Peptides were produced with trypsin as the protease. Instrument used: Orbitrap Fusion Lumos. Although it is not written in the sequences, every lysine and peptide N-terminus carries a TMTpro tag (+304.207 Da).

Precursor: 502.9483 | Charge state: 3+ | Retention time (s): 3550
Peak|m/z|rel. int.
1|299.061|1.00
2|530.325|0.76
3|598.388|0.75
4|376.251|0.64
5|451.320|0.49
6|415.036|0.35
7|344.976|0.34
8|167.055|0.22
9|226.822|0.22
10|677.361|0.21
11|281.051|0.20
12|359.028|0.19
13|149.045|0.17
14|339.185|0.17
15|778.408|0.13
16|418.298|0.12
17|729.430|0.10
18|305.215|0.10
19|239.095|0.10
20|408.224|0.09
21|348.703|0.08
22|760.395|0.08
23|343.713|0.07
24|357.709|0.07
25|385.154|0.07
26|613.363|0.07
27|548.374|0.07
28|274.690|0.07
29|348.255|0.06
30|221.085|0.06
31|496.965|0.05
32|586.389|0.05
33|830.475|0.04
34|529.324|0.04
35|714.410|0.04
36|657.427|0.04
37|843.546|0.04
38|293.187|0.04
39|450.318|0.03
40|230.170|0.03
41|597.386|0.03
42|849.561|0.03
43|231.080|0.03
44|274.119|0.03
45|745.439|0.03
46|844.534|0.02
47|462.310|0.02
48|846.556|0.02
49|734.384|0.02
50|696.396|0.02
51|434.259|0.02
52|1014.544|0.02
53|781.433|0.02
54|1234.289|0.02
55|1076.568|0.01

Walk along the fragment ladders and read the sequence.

Precursor neutral mass is 1505.823 Da (m/z 502.9483, charge state 3+).

y-ion series, C-terminus onward, starting at 19.018 (water plus a proton):
y1 451.320: +432.302 = K(+304.21)
y2 598.388: +147.068 = F
y3 729.430: +131.042 = M
y4 830.475: +101.045 = T
From the final y ion to the whole peptide (MH+): 676.36 = perhaps W + W, after taking off the terminal +304.21

b series, reading in from the N-terminus, initial value a proton (1.007):
b1 376.251: +375.244 = A with the terminal +304.21
b3 530.325: +154.074 = a gap that could be G + P
b4 677.361: +147.036 = M(+15.99)
b5 778.408: +101.047 = T
Spacing between the final b ion and MH+ minus water: 710.41 = residues not identified by this step

These steps get as far as A<154.074>M(+15.99)TMFK, leaving the gaps open.

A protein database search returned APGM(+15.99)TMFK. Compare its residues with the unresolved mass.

154.074: PG, 154.074 by calculation
The whole peptide comes to 1505.823 Da, against 1505.823 measured.

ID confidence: very strong
Assignments: 305.215 -> cleaved tag, 348.255 -> a1, 376.251 -> b1, 451.320 -> y1, 530.325 -> b3, 598.388 -> y2, 613.363 -> b4-CH4SO, 677.361 -> b4, 714.410 -> b5-CH4SO, 729.430 -> y3, 760.395 -> b5-H2O, 778.408 -> b5, 830.475 -> y4